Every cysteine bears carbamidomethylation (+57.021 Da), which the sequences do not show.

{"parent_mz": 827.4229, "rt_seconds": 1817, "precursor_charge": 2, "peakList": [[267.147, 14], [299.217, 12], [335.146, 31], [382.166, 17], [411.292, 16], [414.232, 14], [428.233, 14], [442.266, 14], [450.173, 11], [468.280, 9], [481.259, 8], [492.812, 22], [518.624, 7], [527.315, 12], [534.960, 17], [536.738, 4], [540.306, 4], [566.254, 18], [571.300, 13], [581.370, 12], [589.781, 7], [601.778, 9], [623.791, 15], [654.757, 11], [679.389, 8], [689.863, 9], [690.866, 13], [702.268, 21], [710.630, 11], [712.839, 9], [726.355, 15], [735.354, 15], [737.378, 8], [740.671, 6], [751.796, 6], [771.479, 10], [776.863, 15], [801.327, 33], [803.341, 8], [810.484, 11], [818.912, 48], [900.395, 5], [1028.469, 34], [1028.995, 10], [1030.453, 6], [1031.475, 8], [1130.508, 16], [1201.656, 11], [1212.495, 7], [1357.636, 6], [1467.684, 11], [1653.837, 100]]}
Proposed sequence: LAIINTGAVVDHDCR, probability 90%; else LAILNTGAVVDHDCR, probability 10%
Mass alone cannot separate the I and L versions.
Elemental formula: C69H116N22O23S
Calculated monoisotopic mass: 1652.8304 Da
Share of listed intensity explained: 45%
Backbone bonds with an ion: 8 of 14
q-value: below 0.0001
Specificity: one end was not made by the enzyme
Residues the ladder does not order: L1-A2, N5-T6, G7-A8, D11-H12, C14-R15
Interpreted peaks (first sequence):
ion	m/z
p	1653.837
p-NH3++	818.912
y9	1028.469
y6	801.327
y2	335.146
y5	702.268
b4	411.292
y13++	735.354
y13-H2O++	726.355
internal-IINT	442.266
y3	450.173
y7	900.395

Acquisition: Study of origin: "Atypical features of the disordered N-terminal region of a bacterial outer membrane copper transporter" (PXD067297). Source species: Caulobacter vibrioides NA1000. The sample: strain: NA1000; medium: PYE. The enzyme used for digestion was trypsin. Instrument of acquisition: timsTOF Pro.